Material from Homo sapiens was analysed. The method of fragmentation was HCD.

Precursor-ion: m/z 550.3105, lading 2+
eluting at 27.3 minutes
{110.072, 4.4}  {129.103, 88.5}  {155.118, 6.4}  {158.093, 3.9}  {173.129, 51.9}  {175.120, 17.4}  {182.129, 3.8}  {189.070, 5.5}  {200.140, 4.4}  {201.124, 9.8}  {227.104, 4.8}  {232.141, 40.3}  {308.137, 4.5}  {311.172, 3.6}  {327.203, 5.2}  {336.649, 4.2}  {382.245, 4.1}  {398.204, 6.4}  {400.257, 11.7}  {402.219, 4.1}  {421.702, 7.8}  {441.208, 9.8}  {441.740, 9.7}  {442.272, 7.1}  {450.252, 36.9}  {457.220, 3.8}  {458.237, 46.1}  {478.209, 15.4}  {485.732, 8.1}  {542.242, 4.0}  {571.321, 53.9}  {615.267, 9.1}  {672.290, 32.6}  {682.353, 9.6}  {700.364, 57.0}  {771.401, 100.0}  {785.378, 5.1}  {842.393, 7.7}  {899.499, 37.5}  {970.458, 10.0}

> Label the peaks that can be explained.
- y1, 175.120
- y2, 232.141
- y4, 458.237
- y5, 571.321
- y6, 700.364
- y7, 771.401
- y8, 899.499
- y8++, 450.252
- b2, 201.124
- b4, 400.257
- y1-NH3, 158.093
- y4-NH3, 441.208
- y6-H2O, 682.353
- y8-NH3++, 441.740
- b4-H2O, 382.245
- a2, 173.129
- int KA, 200.140
- int PE, 227.104

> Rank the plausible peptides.
TVKAELPEGR, confident, 99%

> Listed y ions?
y1, y2, y4, y5, y6, y7 and y8.